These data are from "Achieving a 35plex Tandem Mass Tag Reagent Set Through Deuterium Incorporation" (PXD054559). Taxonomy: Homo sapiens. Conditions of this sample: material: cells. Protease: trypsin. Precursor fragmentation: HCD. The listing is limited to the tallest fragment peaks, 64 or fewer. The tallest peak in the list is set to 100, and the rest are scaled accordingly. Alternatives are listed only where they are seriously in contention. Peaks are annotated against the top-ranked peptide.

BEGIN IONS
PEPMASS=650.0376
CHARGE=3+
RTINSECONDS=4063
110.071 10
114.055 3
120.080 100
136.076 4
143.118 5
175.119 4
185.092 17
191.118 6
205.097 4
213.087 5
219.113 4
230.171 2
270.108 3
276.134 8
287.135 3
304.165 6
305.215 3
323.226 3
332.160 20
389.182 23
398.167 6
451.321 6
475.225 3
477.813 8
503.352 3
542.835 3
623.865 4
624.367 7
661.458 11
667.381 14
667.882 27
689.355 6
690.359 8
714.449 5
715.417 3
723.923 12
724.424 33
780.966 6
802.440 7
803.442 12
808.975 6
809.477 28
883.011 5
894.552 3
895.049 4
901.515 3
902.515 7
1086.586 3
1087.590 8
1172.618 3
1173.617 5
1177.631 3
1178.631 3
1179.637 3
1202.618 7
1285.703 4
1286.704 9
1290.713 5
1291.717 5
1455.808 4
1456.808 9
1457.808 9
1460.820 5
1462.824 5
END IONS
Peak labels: y(1) 451.321 | y(3) 661.458 | y(5) 2+ 477.813 | y(7) 2+ 623.865 | y(8) 2+ 667.381 | y(9) 2+ 723.923 | y(11) 2+ 808.975 | b(1) 114.055 | b(2) 185.092 | b(3) 332.160 | b(4) 389.182 | a(3) 304.165 | internal AF-CO 191.118 | internal FG 205.097 | internal AF 219.113 | internal AFG 276.134 | imm(H) 110.071 | imm(F) 120.080 | imm(Y) 136.076 | cleaved tag 305.215
Leading candidate: [+42.0106]-AAFGILSYEHRPLK[+304.2071]
Probability correct: 0.99
Alternatives: n/a
Modified residues: acetylation on the N-terminus and a TMTpro tag on K14
Cleavages seen: 10 of 13
Protein: Mediator of RNA polymerase II transcription subunit 12 (MED12, Q93074)
Protein positions: 2-15
Precursor neutral mass: 1947.091 Da
Residues the ladder does not order: Y8-E9, H10-R11, P12-L13